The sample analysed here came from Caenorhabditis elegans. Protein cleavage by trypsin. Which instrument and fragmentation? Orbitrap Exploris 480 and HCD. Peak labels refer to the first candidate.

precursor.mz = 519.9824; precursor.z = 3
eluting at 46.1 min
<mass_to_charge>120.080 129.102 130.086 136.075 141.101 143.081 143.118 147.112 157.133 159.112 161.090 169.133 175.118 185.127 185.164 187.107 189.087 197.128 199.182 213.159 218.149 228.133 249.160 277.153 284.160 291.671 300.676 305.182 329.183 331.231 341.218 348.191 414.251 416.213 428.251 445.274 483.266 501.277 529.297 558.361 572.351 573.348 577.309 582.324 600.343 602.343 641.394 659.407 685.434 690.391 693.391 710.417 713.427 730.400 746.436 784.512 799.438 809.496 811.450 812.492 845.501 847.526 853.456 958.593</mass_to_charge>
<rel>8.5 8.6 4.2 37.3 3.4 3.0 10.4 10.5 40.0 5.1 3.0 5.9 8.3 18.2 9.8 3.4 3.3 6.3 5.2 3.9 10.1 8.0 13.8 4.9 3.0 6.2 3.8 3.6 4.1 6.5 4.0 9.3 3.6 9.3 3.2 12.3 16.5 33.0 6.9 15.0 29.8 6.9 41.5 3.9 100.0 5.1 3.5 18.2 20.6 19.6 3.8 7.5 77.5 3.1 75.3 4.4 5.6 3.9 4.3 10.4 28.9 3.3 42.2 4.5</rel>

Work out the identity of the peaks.
y1 +K at 147.112, y2 +A at 218.149, y3 +I at 331.231, y4 +N at 445.274, y5 +L at 558.361, y6 +T at 659.407, y7 +S at 746.436, y8 +V at 845.501, y9 +L at 958.593, b4 at 414.251, b5 +S at 501.277, b6 +V at 600.343, b6++ at 300.676, b7 +L at 713.427, b8 +V at 812.492, y1-H2O at 129.102, y1-NH3 at 130.086, y4-NH3 at 428.251, y6-H2O at 641.394, b5-H2O at 483.266, b6-H2O at 582.324, b6-H2O++ at 291.671, a6 at 572.351, a7 at 685.434, internal IA-CO at 157.133, internal VS-CO at 159.112, internal ST-CO at 161.090, internal IA at 185.127, internal VL-CO at 185.164, internal VS at 187.107, internal ST at 189.087, internal VL at 213.159, internal LN at 228.133, internal TLN at 329.183, internal LNI at 341.218, internal STLN at 416.213

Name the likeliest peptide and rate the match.
RTGVSVLVSTLNIAK 0.99